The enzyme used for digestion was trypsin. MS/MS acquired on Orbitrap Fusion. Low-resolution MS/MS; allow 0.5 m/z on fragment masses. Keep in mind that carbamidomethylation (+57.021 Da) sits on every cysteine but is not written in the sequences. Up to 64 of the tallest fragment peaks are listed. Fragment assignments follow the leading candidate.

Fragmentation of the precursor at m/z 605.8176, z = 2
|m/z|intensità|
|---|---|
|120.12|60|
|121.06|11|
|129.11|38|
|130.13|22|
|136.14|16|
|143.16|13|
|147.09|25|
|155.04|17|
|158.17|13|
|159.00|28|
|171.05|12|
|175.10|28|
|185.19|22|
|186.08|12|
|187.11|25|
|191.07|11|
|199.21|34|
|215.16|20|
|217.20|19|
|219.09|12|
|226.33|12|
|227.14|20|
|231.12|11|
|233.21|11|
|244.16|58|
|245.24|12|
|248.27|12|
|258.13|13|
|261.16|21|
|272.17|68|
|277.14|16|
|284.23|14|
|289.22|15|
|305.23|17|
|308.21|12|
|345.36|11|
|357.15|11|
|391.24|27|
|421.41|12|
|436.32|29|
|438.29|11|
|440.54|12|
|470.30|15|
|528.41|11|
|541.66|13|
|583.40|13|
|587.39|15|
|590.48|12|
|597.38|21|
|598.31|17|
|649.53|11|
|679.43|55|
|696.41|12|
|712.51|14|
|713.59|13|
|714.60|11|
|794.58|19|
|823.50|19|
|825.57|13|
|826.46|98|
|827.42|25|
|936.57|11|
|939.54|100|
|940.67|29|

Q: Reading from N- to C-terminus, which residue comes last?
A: K (lysine).

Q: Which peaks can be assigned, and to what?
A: y1 = 147.09 | y3 = 391.24 | y5 = 679.43 | y6 = 826.46 | y7 = 939.54 | y7 2+ = 470.30 | b2 = 159.00 | b3 = 272.17 | y1-H2O = 129.11 | y2-NH3 = 227.14 | y2 or a3 = 244.16 | imm(F) = 120.12 | y6 M+1 = 827.42 | y7 M+1 = 940.67

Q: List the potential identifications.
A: TGIIFCQFPK
Match probability: 99%

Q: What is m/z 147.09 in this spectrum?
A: That's y1 at m/z 147.09, in other words the last residue (K), charge 1+.